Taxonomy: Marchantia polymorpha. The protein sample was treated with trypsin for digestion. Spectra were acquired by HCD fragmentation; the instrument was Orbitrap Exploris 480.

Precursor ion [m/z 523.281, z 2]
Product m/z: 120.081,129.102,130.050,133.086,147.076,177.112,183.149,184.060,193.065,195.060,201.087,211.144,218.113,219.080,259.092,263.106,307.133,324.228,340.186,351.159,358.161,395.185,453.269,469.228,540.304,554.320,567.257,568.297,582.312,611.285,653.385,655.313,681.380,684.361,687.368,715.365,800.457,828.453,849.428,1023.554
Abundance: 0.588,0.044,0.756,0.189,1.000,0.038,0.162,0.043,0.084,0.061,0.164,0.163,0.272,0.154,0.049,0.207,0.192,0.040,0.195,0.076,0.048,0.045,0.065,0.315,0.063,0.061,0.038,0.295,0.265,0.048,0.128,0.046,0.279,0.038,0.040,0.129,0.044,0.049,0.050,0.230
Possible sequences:
  IPIEEVFAQ: 99%
Mods: none
Chemical formula: C49H76N10O15
Theoretical neutral mass: 1044.5492 Da
Share of listed intensity explained: 75%
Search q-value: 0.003
Source protein: Plasma membrane ATPase (AXG93_3856s1110, A0A176VXJ0)
Residues: 24-32
Organism: Marchantia polymorpha
Measured neutral mass: 1044.547 Da
Residues whose order the peaks leave open: I1-P2
Assigned peaks: 147.076 [y1+] | 218.113 [y2+] | 211.144 [b2+] | 324.228 [b3+] | 453.269 [b4+] | 582.312 [b5+] | 681.380 [b6+] | 828.453 [b7+] | 130.050 [y1-NH3+] | 201.087 [y2-NH3+] | 183.149 [a2+] | 554.320 [a5+] | 653.385 [a6+] | 800.457 [a7+] | 259.092 [int EE] | 340.186 [int PIE] | 358.161 [int EEV] | 469.228 [int PIEE] | 568.297 [int PIEEV] | 715.365 [int PIEEVF] | 120.081 [imm(F)]